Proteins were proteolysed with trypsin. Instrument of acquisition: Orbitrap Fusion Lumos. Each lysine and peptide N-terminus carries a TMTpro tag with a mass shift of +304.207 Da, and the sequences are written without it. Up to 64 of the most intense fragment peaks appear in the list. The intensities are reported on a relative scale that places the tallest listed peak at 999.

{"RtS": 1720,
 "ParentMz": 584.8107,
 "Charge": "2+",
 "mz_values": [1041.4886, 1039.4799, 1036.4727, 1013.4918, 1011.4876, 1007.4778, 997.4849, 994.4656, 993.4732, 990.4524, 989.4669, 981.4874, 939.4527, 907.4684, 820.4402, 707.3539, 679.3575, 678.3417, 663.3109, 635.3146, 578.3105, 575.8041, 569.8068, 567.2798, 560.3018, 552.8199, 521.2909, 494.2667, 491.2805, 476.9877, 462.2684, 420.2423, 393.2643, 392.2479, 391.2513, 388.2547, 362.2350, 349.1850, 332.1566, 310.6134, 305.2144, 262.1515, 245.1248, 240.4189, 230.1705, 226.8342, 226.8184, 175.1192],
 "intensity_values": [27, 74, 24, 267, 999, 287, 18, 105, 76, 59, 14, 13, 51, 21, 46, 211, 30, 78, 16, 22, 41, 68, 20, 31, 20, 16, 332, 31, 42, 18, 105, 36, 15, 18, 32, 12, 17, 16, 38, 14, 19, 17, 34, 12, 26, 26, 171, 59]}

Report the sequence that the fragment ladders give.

The precursor at m/z 584.8107, charge 2+, has a neutral mass of 1167.607 Da.

Reading from the C-terminal end, the y series starts at water plus a proton (19.018):
y1 175.1192: +156.1014 = R
y2 262.1515: +87.0323 = S
y3 349.1850: +87.0335 = S
y4 462.2684: +113.0834 = L/I
y6 678.3417: +216.0733 = a gap that fits C + L/I, or D + T, or E + S (order open)
Remainder from the last y ion to MH+: 490.27 = a gap that fits W, or A + D, or E + G, after taking off the terminal +304.21 (order open)

From the N-terminus, the b series, with one proton (1.007) as its origin:
b1 362.2350: +361.2277 = G with the terminal +304.21
b2 491.2805: +129.0455 = E
b3 578.3105: +87.0300 = S
b4 707.3539: +129.0434 = E
b5 820.4402: +113.0863 = L/I
b6 907.4684: +87.0282 = S
Remaining mass between the last b ion and MH+ - H2O: 243.14 = a gap that fits R + S (order open)

The match is the peptide GESEISSR. Its calculated mass is 1167.606 Da. The steps do not tell L from I, so the letters chosen there are not shown by the ladders.

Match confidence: firm, 99%
Annotation:
y1	175.1192
y2-NH3	245.1248
y2	262.1515
cleaved tag	305.2144
y3-NH3	332.1566
y3	349.1850
b1	362.2350
y4	462.2684
b2	491.2805
b3-H2O	560.3018
parent-H2O^2	575.8041
b3	578.3105
y6	678.3417
a4	679.3575
b4	707.3539
b5	820.4402
b6	907.4684